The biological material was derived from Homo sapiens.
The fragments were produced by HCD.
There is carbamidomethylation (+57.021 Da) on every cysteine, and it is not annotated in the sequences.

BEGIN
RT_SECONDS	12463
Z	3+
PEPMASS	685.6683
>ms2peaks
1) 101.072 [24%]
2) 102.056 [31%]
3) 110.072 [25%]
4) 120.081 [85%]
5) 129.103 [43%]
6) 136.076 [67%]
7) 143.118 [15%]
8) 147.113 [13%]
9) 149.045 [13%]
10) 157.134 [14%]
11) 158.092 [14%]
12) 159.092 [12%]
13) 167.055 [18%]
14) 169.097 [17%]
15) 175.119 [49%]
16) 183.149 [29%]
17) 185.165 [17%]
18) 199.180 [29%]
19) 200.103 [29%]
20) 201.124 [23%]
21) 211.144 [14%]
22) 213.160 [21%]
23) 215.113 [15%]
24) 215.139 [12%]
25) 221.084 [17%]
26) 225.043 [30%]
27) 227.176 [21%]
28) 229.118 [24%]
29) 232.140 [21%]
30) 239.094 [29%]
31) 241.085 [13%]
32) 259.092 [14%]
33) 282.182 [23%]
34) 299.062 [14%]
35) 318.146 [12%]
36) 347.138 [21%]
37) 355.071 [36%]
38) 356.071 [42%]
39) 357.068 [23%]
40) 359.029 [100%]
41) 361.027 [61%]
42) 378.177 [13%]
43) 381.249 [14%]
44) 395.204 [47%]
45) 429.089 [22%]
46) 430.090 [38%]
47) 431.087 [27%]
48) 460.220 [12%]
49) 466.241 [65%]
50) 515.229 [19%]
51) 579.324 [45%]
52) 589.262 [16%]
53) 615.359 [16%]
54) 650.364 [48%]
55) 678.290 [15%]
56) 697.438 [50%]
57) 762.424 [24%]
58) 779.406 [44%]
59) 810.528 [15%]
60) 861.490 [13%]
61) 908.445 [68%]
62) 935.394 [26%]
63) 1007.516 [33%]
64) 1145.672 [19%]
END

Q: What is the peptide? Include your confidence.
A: AQM[+15.9949]PAYQELVEEAIAYGR
Certainty: very high, 99%
Not ruled out: none in contention

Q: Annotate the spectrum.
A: 101.07 = immonium Q, 102.06 = immonium E, 136.08 = immonium Y, 158.09 = y1-NH3+, 175.12 = y1+, 200.10 = b2+, 215.11 = y2-NH3+, 232.14 = y2+, 347.14 = b3+, 378.18 = y3-NH3+, 395.20 = y3+, 460.22 = int. PAYQ, 466.24 = y4+, 515.23 = b5+, 579.32 = y5+, 589.26 = int. PAYQE, 650.36 = y6+, 678.29 = b6+, 779.41 = y7+, 908.45 = y8+, 935.39 = b8+, 1007.52 = y9+

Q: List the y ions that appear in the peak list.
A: y1, y2, y3, y4, y5, y6, y7, y8 and y9.